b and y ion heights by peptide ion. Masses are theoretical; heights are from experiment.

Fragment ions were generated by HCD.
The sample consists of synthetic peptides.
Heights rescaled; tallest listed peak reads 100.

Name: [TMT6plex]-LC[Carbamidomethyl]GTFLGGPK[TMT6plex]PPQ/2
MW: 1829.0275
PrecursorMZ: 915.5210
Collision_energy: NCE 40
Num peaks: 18
147.076 13 y1
244.129 87 y2
341.182 100 y3
343.254 39 b1
503.285 21 b2
560.306 14 b3
661.354 41 b4
698.440 3 y4
745.434 17 b10^2+
795.493 3 y5
808.422 42 b5
852.514 3 y6
909.536 5 y7
921.507 23 b6
978.528 21 b7
1022.620 2 y8
1035.549 24 b8
1132.602 1 b9

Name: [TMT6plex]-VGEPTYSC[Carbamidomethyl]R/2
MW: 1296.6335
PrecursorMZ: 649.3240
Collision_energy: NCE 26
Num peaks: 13
175.119 32 y1
329.239 51 b1
335.150 4 y2
386.260 8 b2
422.182 5 y3
515.303 100 b3
585.245 4 y4
713.403 16 b5
783.345 90 y6
876.466 23 b6
963.498 15 b7
969.409 58 y8
1123.529 15 b8

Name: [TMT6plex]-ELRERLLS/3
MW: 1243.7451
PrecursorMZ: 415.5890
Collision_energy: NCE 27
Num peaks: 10
106.050 9 y1
219.134 1 y2
314.703 6 b3^2+
359.213 46 b1
379.224 4 b4^2+
443.777 100 y7^2+
457.274 3 b5^2+
472.297 3 b2
488.319 3 y4
617.362 4 y5

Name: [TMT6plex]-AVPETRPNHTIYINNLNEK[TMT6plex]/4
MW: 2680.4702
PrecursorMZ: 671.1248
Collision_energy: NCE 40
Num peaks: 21
301.207 59 b1
376.276 96 y1
400.276 61 b2
411.230 30 b9^3+
442.264 8 b6^2+
444.912 37 b10^3+
482.607 5 b11^3+
505.318 50 y2
547.811 49 b8^2+
616.341 42 b9^2+
619.361 100 y3
626.371 33 b4
666.865 54 b10^2+
723.407 57 b11^2+
732.445 17 y4
804.938 43 b12^2+
846.488 10 y5
861.480 7 b13^2+
918.502 15 b14^2+
960.531 7 y6
975.523 6 b15^2+

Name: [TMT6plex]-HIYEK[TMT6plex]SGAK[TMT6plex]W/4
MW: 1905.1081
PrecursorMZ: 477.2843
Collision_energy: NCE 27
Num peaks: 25
184.118 4 b1^2+
205.097 20 y1
240.660 7 b2^2+
281.681 5 y2^2+
322.192 13 b3^2+
367.229 68 b1
377.231 32 b5^3+
386.713 23 b4^2+
406.241 21 b6^3+
425.248 41 b7^3+
448.927 15 b8^3+
480.313 62 b2
562.355 75 y2
565.342 21 b5^2+
567.855 49 y6^2+
568.013 100 b9^3+
608.858 8 b6^2+
632.377 74 y7^2+
633.392 22 y3
637.369 28 b7^2+
643.377 31 b3
672.887 14 b8^2+
690.414 30 y4
713.908 55 y8^2+
777.446 36 y5

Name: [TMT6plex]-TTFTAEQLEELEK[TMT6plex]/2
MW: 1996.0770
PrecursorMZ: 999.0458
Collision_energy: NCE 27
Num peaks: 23
331.218 44 b1
376.276 100 y1
432.266 33 b2
505.318 41 y2
579.334 36 b3
618.402 41 y3
680.382 34 b4
747.445 29 y4
751.419 26 b5
876.488 25 y5
880.461 32 b6
989.572 25 y6
1008.520 19 b7
1117.630 15 y7
1121.604 13 b8
1246.673 12 y8
1250.647 11 b9
1317.710 10 y9
1379.689 9 b10
1418.758 10 y10
1565.826 5 y11
1621.816 6 b12
1666.874 3 y12

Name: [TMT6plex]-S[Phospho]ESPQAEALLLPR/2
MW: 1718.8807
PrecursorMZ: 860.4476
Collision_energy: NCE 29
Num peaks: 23
175.119 24 y1
272.172 100 y2
385.256 47 y3
397.169 69 b1
498.340 25 y4
526.211 24 b2
554.330 5 y10^2+
611.424 13 y5
613.243 38 b3
682.461 52 y6
710.296 5 b4
838.355 12 b5
882.541 22 y8
909.392 6 b6
1010.599 8 y9
1038.434 18 b7
1107.652 98 y10
1109.471 13 b8
1194.684 44 y11
1222.555 11 b9
1323.727 30 y12
1335.640 19 b10
1448.724 25 b11

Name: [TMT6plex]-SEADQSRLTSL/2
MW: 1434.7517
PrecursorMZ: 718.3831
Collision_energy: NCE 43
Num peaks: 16
132.102 10 y1
219.134 18 y2
317.202 25 b1
320.182 4 y3
446.245 37 b2
502.254 17 b7^2+
517.282 32 b3
609.320 4 b9^2+
632.309 100 b4
652.836 5 b10^2+
676.399 4 y6
760.367 29 b5
804.457 46 y7
847.399 18 b6
990.521 10 y9
1119.564 4 y10